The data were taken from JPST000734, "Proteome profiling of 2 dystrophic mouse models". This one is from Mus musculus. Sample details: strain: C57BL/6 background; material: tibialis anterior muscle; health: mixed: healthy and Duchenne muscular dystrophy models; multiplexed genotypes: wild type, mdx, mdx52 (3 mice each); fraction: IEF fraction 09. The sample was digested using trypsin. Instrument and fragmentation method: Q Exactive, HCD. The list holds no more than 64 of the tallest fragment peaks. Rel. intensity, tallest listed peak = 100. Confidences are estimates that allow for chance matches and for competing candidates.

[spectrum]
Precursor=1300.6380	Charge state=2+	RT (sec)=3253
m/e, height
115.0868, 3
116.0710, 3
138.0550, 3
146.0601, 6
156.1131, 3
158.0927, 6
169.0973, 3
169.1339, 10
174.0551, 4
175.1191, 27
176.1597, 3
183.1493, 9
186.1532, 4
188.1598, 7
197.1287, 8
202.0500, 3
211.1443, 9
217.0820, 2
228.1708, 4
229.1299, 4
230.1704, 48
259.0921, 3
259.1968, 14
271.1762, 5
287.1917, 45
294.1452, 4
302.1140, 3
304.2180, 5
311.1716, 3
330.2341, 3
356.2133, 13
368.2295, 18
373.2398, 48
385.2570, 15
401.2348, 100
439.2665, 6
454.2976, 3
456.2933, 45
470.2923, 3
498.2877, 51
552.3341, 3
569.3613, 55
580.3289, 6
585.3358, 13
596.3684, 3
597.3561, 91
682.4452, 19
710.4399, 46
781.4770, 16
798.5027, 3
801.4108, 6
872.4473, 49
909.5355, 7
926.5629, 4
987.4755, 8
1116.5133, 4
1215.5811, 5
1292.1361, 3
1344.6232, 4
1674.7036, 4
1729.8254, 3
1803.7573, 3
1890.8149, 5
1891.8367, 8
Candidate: (+229.16)-GNPVIAQW(+31.99)EEVEDASEEAPLR
Confidence in the match: high
PTMs: a TMT 6/10/11-plex tag on the N-terminus and dioxidation on W8
Precursor mass error: +0.4 ppm
Share of listed intensity explained: 88%
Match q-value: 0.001
Source protein: Isoform 2 of Sarcalumenin (Srl, Q7TQ48-1)
Position in protein: 450-470
Species: Mus musculus
Precursor neutral mass: 2599.261 Da
Order taken from the database: W8-E9, S15-E16, P19-L20
Peak identities: 175.1191 [y1], 385.2570 [y3], 456.2933 [y4], 585.3358 [y5], 801.4108 [y7], 872.4473 [y8], 987.4755 [y9], 1116.5133 [y10], 1215.5811 [y11], 1344.6232 [y12], 287.1917 [b1], 401.2348 [b2], 498.2877 [b3], 597.3561 [b4], 710.4399 [b5], 781.4770 [b6], 909.5355 [b7], 158.0927 [y1-NH3], 271.1762 [y2-NH3], 368.2295 [y3-NH3], 439.2665 [y4-NH3], 1674.7036 [y14-NH3], 580.3289 [b4-NH3], 259.1968 [a1], 373.2398 [a2], 470.2923 [a3], 569.3613 [a4], 682.4452 [a5], 1292.1361 [p-NH3^2], 169.0973 [internal AP], 169.1339 [internal PV-CO], 183.1493 [internal PL-CO], 197.1287 [internal PV], 211.1443 [internal PL], 217.0820 [internal SE], 259.0921 [internal EE], 311.1716 [internal NPV], 230.1704 [whole tag]